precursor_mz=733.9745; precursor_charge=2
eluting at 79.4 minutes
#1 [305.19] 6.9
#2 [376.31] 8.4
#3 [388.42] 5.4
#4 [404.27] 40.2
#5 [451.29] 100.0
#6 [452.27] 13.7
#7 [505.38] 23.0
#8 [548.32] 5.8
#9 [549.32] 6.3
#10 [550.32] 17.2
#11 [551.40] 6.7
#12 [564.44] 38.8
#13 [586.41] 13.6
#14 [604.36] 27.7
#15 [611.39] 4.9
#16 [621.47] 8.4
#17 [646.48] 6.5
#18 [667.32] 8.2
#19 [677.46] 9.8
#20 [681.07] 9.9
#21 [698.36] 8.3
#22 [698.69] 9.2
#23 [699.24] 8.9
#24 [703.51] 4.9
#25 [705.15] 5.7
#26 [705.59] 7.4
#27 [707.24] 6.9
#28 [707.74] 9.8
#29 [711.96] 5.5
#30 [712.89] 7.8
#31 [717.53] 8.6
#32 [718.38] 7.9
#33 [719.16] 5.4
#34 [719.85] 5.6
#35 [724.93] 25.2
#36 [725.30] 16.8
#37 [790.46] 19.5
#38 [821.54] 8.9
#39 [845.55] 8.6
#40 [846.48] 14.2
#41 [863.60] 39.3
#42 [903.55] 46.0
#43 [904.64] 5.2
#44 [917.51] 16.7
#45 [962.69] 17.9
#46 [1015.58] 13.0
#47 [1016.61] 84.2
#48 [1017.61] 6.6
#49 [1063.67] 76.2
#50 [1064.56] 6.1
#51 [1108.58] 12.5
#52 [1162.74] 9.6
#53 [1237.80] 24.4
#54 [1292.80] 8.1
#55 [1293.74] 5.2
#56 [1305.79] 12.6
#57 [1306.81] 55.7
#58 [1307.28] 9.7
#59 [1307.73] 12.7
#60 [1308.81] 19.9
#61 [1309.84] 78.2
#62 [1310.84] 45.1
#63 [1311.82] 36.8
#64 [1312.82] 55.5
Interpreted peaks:
ion	m/z
y1	451.29
y2	564.44
y3	677.46
y5	863.60
y6	962.69
y7	1063.67
b1	404.27
b2	505.38
b3	604.36
b5	790.46
b6	903.55
b7	1016.61
y4-17	717.53
y5-18	845.55
y5-17	846.48
b3-18	586.41
a1	376.31
precursor-18(2+)	724.93
y1 iso1	452.27
b6 iso1	904.64
b7 iso1	1017.61
y7 iso1	1064.56
Putative IDs:
#1 [TMTpro]-VTVEGLIK[TMTpro] (confidence 0.99)
Molecular formula: C55[13C]14H121N11[15N]4O18
Precursor mass error: -1.4 ppm
Share of listed intensity explained: 50%
Bonds covered: 6 of 7
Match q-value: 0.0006
Measured neutral mass: 1465.934 Da

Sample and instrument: Organism of origin: Streptomyces formicae. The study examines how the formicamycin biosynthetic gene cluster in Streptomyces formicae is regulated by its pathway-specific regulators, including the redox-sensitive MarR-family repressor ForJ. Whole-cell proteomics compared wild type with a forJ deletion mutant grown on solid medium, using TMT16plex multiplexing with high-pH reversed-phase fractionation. Recorded for this sample: material: whole-cell biomass; medium: SFM agar; time: 5 days growth. The protein sample was treated with trypsin for digestion. The peptide ions were fragmented by CID; the mass spectrometer was Orbitrap Eclipse. MS2 resolution: low (0.5 m/z tolerance).